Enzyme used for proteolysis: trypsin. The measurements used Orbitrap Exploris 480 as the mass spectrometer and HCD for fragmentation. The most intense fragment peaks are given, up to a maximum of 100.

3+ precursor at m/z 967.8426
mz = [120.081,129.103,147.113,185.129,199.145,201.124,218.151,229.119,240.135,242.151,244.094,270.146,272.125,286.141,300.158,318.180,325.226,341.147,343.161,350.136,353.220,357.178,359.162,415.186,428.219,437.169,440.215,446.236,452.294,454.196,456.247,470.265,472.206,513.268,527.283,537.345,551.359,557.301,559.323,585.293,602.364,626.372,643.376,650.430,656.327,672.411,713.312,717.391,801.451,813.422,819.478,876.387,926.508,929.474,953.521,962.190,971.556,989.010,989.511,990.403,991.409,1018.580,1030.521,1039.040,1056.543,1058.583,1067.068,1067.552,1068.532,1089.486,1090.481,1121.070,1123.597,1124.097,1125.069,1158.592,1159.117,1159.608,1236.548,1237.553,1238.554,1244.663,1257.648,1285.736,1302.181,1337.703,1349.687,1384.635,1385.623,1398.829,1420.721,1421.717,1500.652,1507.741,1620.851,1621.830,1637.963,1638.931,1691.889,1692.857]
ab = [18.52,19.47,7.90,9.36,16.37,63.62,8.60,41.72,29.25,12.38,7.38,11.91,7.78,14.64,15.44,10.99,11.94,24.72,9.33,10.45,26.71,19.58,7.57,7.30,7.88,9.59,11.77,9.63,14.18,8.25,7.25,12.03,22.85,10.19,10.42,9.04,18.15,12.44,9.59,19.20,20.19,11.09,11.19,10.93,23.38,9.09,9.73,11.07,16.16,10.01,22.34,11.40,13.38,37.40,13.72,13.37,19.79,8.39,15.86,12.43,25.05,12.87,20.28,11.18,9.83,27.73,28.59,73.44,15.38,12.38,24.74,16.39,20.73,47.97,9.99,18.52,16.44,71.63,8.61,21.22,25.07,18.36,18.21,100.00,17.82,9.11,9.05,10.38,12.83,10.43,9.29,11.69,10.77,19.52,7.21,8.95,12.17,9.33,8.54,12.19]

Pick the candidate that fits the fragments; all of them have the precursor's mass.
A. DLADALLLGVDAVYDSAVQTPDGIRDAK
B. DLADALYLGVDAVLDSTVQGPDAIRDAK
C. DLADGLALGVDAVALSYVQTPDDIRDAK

C. The counts of b and y ions that match are 6 for A, 6 for B and 21 for C.

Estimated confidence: firm, 99%
Ions assigned: [(201.124, "a2"), (1124.097, "y21++ isotope"), (229.119, "b2"), (929.474, "y8"), (1067.068, "y20++"), (656.327, "b7"), (472.206, "b5"), (1123.597, "y21++"), (1030.521, "y9"), (602.364, "y5"), (357.178, "internal LADG"), (1507.741, "y13"), (129.103, "y1-H2O"), (585.293, "b6"), (1158.592, "y10"), (1257.648, "y11"), (1159.117, "y22++"), (989.511, "y18++ isotope"), (300.158, "b3"), (286.141, "internal DGL"), (242.151, "internal GLA"), (1421.717, "y12 isotope"), (717.391, "y6"), (343.161, "internal GVDA"), (1420.721, "y12"), (218.151, "y2"), (1691.889, "y15"), (989.010, "y18++"), (454.196, "b5-H2O"), (147.113, "y1"), (272.125, "internal GVD"), (244.094, "internal ADG"), (415.186, "b4"), (1620.851, "y14")]
Probably mixed in: VVVPAALPGISTAVILGMAR/2 at m/z 968.08, with b2 199.145, b6 537.345, b7 650.430, y10 1018.580, y13 1285.736, y14 1398.829